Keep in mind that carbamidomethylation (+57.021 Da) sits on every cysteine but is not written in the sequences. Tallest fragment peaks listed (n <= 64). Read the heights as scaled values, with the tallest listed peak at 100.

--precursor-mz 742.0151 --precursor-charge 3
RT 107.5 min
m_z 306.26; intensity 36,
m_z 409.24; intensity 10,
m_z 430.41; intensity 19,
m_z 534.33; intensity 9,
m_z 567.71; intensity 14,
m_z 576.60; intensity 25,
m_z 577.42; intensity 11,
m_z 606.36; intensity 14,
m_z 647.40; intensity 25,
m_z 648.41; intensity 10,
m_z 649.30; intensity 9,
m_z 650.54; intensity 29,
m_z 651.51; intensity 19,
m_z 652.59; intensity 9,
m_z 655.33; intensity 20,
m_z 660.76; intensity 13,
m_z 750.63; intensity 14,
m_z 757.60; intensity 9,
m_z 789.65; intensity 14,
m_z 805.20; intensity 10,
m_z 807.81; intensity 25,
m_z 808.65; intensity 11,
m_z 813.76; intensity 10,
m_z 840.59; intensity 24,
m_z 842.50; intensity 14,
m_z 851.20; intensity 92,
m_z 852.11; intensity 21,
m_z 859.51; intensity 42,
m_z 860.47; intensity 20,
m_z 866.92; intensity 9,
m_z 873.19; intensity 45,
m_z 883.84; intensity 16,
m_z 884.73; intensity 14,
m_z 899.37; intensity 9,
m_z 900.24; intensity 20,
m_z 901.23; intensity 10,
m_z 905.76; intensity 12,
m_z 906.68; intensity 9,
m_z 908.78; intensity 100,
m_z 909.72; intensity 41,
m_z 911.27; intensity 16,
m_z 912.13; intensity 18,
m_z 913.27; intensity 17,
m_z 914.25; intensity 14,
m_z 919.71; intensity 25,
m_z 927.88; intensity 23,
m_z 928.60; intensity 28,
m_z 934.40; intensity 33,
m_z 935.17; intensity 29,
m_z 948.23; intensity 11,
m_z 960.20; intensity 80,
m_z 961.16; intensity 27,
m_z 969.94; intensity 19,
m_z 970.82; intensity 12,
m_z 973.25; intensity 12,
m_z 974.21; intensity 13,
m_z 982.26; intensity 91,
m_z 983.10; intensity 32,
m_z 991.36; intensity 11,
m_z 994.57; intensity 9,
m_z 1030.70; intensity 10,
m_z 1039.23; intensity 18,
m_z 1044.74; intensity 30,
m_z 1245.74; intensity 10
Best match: M(ox)NFDSNSLFRHPDIVEMR, probability 0.99
Modifications: oxidation on M1
Calculated mass: 2223.0201 Da
Error: +1.5 ppm
Backbone bonds with an ion: 11 of 17
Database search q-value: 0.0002
Protein: Succinate--CoA ligase [ADP-forming] subunit beta (sucC, Q6MGW1)
Location: 216-233
Precursor neutral mass: 2223.023 Da
Order not shown by the fragments: S7-L8, F9-H11, P12-D13, V15-E16, M17-R18
Labelled peaks: 306.26 is y2; 534.33 is y4; 647.40 is y5; 859.51 is y7; 430.41 is y7++; 650.54 is y10++; 750.63 is y12++; 807.81 is y13++; 851.20 is y14++; 908.78 is y15++; 982.26 is y16++; 655.33 is y16+++; 1039.23 is y17++; 409.24 is b3; 789.65 is b13++; 960.20 is b16++; 648.41 is y5 iso1; 860.47 is y7 iso1

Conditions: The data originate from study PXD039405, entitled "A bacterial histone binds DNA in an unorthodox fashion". Conditions of this sample: organism: Bdellovibrio bacteriovorus; material: cells; extract: sucrose gradient top fraction (soluble cytosolic proteins); method: LTQ Orbitrap Velos, CID, 120 min stepped gradient. Protease: trypsin. The method of fragmentation was CID. Fragment tolerance: 0.5 m/z.